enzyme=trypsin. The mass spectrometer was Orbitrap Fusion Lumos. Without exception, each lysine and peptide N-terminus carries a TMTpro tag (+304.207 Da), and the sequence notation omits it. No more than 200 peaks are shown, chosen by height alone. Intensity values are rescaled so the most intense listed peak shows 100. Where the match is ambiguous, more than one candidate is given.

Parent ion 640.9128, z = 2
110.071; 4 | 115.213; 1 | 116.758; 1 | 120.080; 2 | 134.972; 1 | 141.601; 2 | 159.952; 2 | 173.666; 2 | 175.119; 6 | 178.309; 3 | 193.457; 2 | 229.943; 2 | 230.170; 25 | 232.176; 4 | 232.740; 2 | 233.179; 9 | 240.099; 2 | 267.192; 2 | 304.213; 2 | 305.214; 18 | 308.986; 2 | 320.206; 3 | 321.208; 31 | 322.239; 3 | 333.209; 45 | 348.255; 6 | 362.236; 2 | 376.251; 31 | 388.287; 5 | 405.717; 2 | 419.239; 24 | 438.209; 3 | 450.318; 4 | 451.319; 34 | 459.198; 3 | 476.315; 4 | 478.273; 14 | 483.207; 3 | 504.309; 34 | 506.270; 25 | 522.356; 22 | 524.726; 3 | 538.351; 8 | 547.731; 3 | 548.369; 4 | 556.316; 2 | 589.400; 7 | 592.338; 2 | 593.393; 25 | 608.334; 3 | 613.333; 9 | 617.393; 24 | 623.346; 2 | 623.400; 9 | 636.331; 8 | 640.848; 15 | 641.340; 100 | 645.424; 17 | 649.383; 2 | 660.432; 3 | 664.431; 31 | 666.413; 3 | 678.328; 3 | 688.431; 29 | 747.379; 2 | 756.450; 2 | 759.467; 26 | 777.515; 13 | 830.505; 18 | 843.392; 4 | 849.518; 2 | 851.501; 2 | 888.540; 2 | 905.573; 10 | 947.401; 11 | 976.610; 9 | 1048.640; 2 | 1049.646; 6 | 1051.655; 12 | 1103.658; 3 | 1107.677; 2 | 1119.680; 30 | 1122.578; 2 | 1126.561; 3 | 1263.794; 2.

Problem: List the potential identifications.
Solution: AQIAAAK
Est. probability: 99%
Not ruled out: none close

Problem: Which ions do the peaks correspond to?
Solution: 451.319 (y1), 522.356 (y2), 593.393 (y3), 664.431 (y4), 777.515 (y5), 905.573 (y6), 376.251 (b1), 504.309 (b2), 617.393 (b3), 688.431 (b4), 759.467 (b5), 830.505 (b6), 888.540 (y6-NH3), 348.255 (a1), 476.315 (a2), 589.400 (a3), 660.432 (a4), 305.214 (cleaved tag)

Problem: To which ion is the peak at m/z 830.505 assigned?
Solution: m/z 830.505: b6, the first 6 residues (AQIAAA), charge 1+.